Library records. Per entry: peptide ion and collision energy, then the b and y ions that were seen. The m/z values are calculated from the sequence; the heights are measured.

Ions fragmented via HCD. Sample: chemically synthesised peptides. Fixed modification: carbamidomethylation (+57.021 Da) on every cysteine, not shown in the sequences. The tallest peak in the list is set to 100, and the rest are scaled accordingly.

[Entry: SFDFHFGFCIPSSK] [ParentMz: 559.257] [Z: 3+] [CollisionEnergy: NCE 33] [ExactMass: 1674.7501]
ProductMz	intensity	Ion
147.1128	6	y1
209.6185	5	y4^2
234.1448	17	y2
235.1077	20	b2
321.1768	13	y3
350.1347	4	b3
418.2296	100	y4
531.3137	11	y5
590.2844	32	y10^2
634.2620	3	b5
663.8186	10	y11^2
691.3444	10	y6
721.3321	32	y12^2
781.3304	3	b6
794.8663	6	y13^2
895.4342	25	y8
985.4203	5	b8
1042.5027	22	y9
1145.4509	4	b9
1179.5615	2	y10

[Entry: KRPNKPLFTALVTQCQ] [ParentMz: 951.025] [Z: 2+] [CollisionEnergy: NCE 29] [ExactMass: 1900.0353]
ProductMz	intensity	Ion
147.0764	25	y1
285.2033	18	b2
307.1071	100	y2
435.1656	14	y3
496.2990	4	b4
536.2133	31	y4
541.8271	2	b9^2
577.3456	13	b10^2
624.3940	25	b5
633.8877	32	b11^2
635.2817	11	y5
683.4219	33	b12^2
733.9457	20	b13^2
748.3658	5	y6
797.9750	27	b14^2
808.9269	2	y14^2
819.4029	2	y7
834.5308	9	b7
877.9904	25	b15^2
886.9774	6	y15^2
981.5992	15	b8
1082.6470	6	b9
1153.6841	10	b10
1266.7681	13	b11
1277.6559	3	y11
1365.8365	23	b12

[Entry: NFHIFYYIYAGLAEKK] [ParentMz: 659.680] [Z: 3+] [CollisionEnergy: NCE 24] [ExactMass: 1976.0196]
ProductMz	intensity	Ion
147.1128	6	y1
262.1186	8	b2
275.2078	16	y2
323.2001	2	y6^2
358.7187	13	y7^2
399.1775	11	b3
404.2504	2	y3
440.2504	35	y8^2
475.2875	11	y4
493.2320	13	b7^2
496.7924	14	y9^2
512.2616	9	b4
549.7740	20	b8^2
578.3240	2	y10^2
588.3715	13	y5
631.3057	14	b9^2
645.3930	67	y6
666.8242	7	b10^2
695.3350	9	b11^2
716.4301	61	y7
733.3900	19	y12^2
751.8770	2	b12^2
787.3956	2	b13^2
789.9319	24	y13^2
822.3933	26	b6
858.4614	60	y14^2
879.4935	100	y8
985.4567	71	b7
992.5775	18	y9
1098.5408	47	b8
1155.6409	2	y10
1261.6040	6	b9
1332.6411	2	b10
1389.6626	1	b11
1465.7726	1	y12

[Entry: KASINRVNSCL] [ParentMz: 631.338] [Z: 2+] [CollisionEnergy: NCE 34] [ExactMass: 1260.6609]
ProductMz	intensity	Ion
132.1019	11	y1
200.1394	41	b2
287.1714	11	b3
292.1326	43	y2
335.7034	2	b6^2
379.1646	11	y3
400.2554	7	b4
442.2591	11	b8^2
485.7751	16	b9^2
493.2075	5	y4
565.7904	34	b10^2
670.3995	9	b6
748.3770	9	y6
769.4679	9	b7
862.4200	39	y7
883.5108	14	b8
970.5428	7	b9
975.5040	20	y8
1062.5360	100	y9
1133.5731	86	y10

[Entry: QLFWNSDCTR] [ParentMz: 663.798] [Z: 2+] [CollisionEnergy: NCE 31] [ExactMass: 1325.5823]
ProductMz	intensity	Ion
175.1190	7	y1
242.1499	29	b2
276.1666	4	y2
389.2183	24	b3
436.1973	23	y3
469.6929	4	y7^2
543.2271	3	y8^2
551.2242	12	y4
638.2562	45	y5
752.2992	91	y6
938.3785	87	y7
1085.4469	100	y8
1198.5310	6	y9

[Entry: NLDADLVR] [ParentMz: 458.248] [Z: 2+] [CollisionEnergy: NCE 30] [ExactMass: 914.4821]
ProductMz	intensity	Ion
175.1190	12	y1
228.1343	13	b2
274.1874	4	y2
343.1612	3	b3
387.2714	16	y3
502.2984	11	y4
573.3355	30	y5
688.3624	100	y6
801.4465	6	y7

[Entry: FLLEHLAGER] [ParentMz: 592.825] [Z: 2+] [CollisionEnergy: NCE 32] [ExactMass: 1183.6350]
ProductMz	intensity	Ion
175.1190	17	y1
261.1598	82	b2
304.1616	1	y2
341.6852	46	y6^2
361.1830	17	y3
374.2438	14	b3
406.2065	17	y7^2
432.2201	51	y4
462.7485	69	y8^2
503.2864	5	b4
519.2905	39	y9^2
545.3042	57	y5
640.3453	14	b5
682.3631	91	y6
753.4294	10	b6
811.4057	80	y7
824.4665	4	b7
924.4897	100	y8
1010.5306	2	b9
1037.5739	7	y9

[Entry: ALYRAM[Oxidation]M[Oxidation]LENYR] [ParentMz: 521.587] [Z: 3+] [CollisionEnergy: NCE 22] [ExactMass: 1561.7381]
ProductMz	intensity	Ion
185.1284	15	b2
361.6863	3	b6^2
421.1973	2	y6^2
435.2040	7	b7^2
452.2252	5	y3
491.7461	2	b8^2
494.7150	1	y7^2
530.2335	1	y8^2
556.2674	2	b9^2
581.2678	9	y4
608.2841	6	y9^2
689.8157	100	y10^2
694.3519	4	y5
722.3654	1	b6
746.3578	6	y11^2
841.3873	1	y6
869.4008	2	b7

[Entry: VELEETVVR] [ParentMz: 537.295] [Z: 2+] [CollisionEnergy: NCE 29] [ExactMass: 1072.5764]
ProductMz	intensity	Ion
175.1190	7	y1
229.1183	58	b2
274.1874	5	y2
342.2024	6	b3
373.2558	4	y3
423.2400	6	y7^2
471.2449	2	b4
474.3035	16	y4
603.3461	33	y5
732.3887	47	y6
845.4727	100	y7
974.5153	19	y8

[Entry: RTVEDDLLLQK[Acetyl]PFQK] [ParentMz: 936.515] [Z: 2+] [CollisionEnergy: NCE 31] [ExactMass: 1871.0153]
ProductMz	intensity	Ion
147.1128	6	y1
275.1714	27	y2
422.2398	11	y3
486.2671	6	b4
519.2925	100	y4
601.2940	26	b5
677.3723	17	b11^2
689.3981	29	y5
716.3210	38	b6
817.4567	4	y6
829.4050	12	b7
930.5407	5	y7
942.4891	29	b8
1043.6248	4	y8
1055.5731	32	b9
1156.7089	6	y9
1183.6317	53	b10
1271.7358	5	y10
1353.7373	79	b11
1597.8584	13	b13

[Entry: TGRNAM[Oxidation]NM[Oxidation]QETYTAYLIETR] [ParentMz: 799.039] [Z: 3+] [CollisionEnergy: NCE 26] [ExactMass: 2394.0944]
ProductMz	intensity	Ion
175.1190	4	y1
276.1666	20	y2
315.1775	4	b3
381.1716	5	b7^2
397.7240	1	y6^2
405.2092	31	y3
429.2205	3	b4
454.6893	18	b8^2
483.7664	2	y8^2
500.2576	8	b5
518.2933	56	y4
518.7186	26	b9^2
565.2980	1	y9^2
583.2399	62	b10^2
631.3774	51	y5
633.7637	44	b11^2
647.2930	20	b6
715.2953	13	b12^2
761.3359	15	b7
765.8192	22	b13^2
794.4407	100	y6
801.3378	20	b14^2
865.4778	73	y7
882.8694	17	b15^2
908.3713	16	b8
939.4114	10	b16^2
966.5255	97	y8
1036.4299	7	b9
1129.5887	45	y9
1165.4724	9	b10
1230.6365	46	y10
1266.5201	6	b11
1359.6791	14	y11
1429.5835	2	b12
1487.7377	4	y12

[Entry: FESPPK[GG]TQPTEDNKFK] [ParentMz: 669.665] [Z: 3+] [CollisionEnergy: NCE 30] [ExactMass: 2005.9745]
ProductMz	intensity	Ion
147.1128	31	y1
277.1183	88	b2
294.1812	11	y2
364.1503	21	b3
422.2762	2	y3
451.2243	1	b7^2
461.2031	2	b4
489.7482	27	y8^2
536.3191	13	y4
558.2559	5	b5
725.3702	6	y11^2
773.8966	46	y12^2
780.3887	10	y6
793.3601	4	b13^2
800.3937	8	b6
822.4230	100	y13^2
865.9390	61	y14^2
881.4363	9	y7
901.4414	2	b7
930.4603	5	y15^2
930.9418	2	b15^2
978.4891	48	y8
1029.5000	2	b8
1106.5476	3	y9
1207.5953	8	y10
1546.7860	8	y12